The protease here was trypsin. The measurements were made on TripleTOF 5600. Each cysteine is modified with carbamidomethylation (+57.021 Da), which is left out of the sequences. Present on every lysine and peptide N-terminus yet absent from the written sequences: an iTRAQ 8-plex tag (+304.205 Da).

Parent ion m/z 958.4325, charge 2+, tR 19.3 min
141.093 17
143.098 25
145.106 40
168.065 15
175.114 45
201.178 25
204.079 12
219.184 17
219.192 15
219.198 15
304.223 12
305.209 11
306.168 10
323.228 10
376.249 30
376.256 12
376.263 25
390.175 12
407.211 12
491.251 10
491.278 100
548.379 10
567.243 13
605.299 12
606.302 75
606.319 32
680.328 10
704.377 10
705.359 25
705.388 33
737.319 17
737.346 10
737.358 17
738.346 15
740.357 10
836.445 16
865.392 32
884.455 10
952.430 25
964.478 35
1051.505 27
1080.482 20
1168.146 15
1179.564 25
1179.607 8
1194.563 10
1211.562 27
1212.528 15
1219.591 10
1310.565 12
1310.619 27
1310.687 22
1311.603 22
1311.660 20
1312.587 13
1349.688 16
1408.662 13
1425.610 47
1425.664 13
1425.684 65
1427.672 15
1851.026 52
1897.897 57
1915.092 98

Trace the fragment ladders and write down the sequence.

Precursor m/z = 958.4325, charge = 2+, neutral mass = 1914.850 Da.

Beginning at water plus a proton (19.018), read the y ions from the C-terminus:
y 407.211: +388.193 = unidentified residues
y 567.243: +160.032 = C(+57.02)
y 680.328: +113.085 = L/I
y 737.346: +57.018 = G
y 964.478: +227.132 = a gap that may be A + R, or L/I + N, or Q + V (this step gives no order)
y 1051.505: +87.027 = S
y 1310.619: +259.114 = a gap that may be C(+57.02) + V, or M + Q (this step gives no order)
MH+ - last y ion: 605.24 = unidentified residues

The b series is read from the N-terminus and starts from a proton (1.007):
b1 376.249: +375.242 = A with the terminal +304.21
b2 491.278: +115.029 = D
b3 606.302: +115.024 = D
b4 705.359: +99.057 = V
b5 865.392: +160.033 = C(+57.02)
b6 952.430: +87.038 = S
b7 1080.482: +128.052 = Q
b8 1179.564: +99.082 = V
b10 1349.688: +170.124 = a gap that may be A + V, or G + L/I (this step gives no order)

Result: ADDVCSQVGLC{388.193}, incomplete where a mass is shown. Mass does not tell L from I, so L stands for either.

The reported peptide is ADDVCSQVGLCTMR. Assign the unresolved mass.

388.193 Da is TMR, whose residues add up to 388.189.
Calculated mass 1914.890 Da; observed 1914.850 Da.

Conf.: 0.99
Annotated peaks:
- 376.25: b1
- 390.18: y3-NH3
- 407.21: y3
- 491.28: b2
- 567.24: y4
- 606.30: b3
- 680.33: y5
- 705.36: b4
- 737.35: y6
- 865.39: b5
- 952.43: b6
- 964.48: y8
- 1051.51: y9
- 1080.48: b7
- 1179.56: b8
- 1310.62: y11
- 1349.69: b10
- 1425.61: y12